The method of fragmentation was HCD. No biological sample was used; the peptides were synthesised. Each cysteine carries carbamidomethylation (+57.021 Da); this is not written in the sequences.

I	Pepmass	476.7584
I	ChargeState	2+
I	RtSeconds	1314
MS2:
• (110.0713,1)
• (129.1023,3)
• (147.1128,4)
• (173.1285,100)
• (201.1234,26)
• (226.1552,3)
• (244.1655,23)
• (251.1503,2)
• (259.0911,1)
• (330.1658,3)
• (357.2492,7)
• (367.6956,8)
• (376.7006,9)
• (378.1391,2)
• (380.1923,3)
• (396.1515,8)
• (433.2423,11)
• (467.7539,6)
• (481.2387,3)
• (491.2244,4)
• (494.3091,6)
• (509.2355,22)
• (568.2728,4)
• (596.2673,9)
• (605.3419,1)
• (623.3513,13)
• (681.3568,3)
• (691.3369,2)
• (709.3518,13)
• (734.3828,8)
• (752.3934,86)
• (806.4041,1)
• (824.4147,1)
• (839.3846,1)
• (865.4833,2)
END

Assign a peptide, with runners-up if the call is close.
SIEEHLPK [very high]

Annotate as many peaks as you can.
| m/z | ion |
|---|---|
| 110.0713 | imm. H |
| 129.1023 | y1-H2O |
| 147.1128 | y1 |
| 173.1285 | a2 |
| 201.1234 | b2 |
| 226.1552 | y2-H2O |
| 244.1655 | y2 |
| 251.1503 | internal HL |
| 259.0911 | internal EE |
| 330.1658 | b3 |
| 357.2492 | y3 |
| 367.6956 | y6-H2O^2 |
| 376.7006 | y6^2 |
| 378.1391 | internal EEH-H2O |
| 380.1923 | internal EHL |
| 396.1515 | internal EEH |
| 433.2423 | y7^2 |
| 467.7539 | p-H2O^2 |
| 494.3091 | y4 |
| 509.2355 | internal IEEH |
| 568.2728 | a5 |
| 596.2673 | b5 |
| 605.3419 | y5-H2O |
| 623.3513 | y5 |
| 681.3568 | a6 |
| 691.3369 | b6-H2O |
| 709.3518 | b6 |
| 734.3828 | y6-H2O |
| 752.3934 | y6 |
| 806.4041 | b7 |
| 865.4833 | y7 |